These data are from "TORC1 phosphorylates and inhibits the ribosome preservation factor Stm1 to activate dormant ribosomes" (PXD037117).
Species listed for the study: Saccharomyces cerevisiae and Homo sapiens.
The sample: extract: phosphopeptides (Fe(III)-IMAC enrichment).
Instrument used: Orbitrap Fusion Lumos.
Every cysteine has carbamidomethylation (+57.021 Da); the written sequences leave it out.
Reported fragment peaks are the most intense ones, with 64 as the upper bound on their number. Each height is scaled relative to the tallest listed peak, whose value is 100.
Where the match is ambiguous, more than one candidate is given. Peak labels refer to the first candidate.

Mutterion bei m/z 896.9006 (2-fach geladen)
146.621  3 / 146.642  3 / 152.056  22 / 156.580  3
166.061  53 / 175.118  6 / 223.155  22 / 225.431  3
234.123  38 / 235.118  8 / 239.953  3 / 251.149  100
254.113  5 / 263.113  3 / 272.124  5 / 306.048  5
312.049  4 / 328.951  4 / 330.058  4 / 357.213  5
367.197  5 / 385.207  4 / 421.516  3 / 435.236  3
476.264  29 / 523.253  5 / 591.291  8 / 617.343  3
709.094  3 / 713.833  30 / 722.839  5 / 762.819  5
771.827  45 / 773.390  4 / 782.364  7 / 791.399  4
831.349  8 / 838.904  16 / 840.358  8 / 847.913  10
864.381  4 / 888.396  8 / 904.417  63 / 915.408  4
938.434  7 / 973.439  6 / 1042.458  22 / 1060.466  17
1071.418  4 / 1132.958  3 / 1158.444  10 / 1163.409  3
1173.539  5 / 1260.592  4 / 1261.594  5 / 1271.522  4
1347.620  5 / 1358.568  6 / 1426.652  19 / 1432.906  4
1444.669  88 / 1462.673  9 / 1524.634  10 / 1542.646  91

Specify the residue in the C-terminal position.
Arginine [R].

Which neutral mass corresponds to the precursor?
Take the m/z, subtract 1.00728, multiply what remains by 2, and you get 1791.787 Da.

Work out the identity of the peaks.
175.118 y1 +R
476.264 y4 +GML
591.291 y5 +D
904.417 y8 +PSE
1071.418 y9 +S[+79.9663]
1158.444 y10 +S
1271.522 y11 +L
1358.568 y12 +S
1542.646 y14 +PS
771.827 y14(2+)
840.358 y15(2+) +H
251.149 b2 +IH
435.236 b4 +PS
973.439 y9-H3PO4
1060.466 y10-H3PO4
1260.592 y12-H3PO4
1347.620 y13-H3PO4
1444.669 y14-H3PO4
1524.634 y14-H2O
722.839 y14-H3PO4(2+)
762.819 y14-H2O(2+)
831.349 y15-H2O(2+)
617.343 b6-H2O
791.399 b8-H3PO4
223.155 a2
847.913 p-H3PO4(2+)
235.118 internal-HP
254.113 internal-PSS-H2O
272.124 internal-PSS
385.207 internal-PSSL
1261.594 y12-H3PO4 13C

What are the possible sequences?
IHPSSLSS[+79.9663]PSEDGMLR
Est. probability: 98%
Close rivals: none

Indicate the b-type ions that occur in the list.
b2 and b4.

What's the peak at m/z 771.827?
m/z 771.827: y14(2+), the last 14 residues (PSSLSSPSEDGMLR), charge 2+.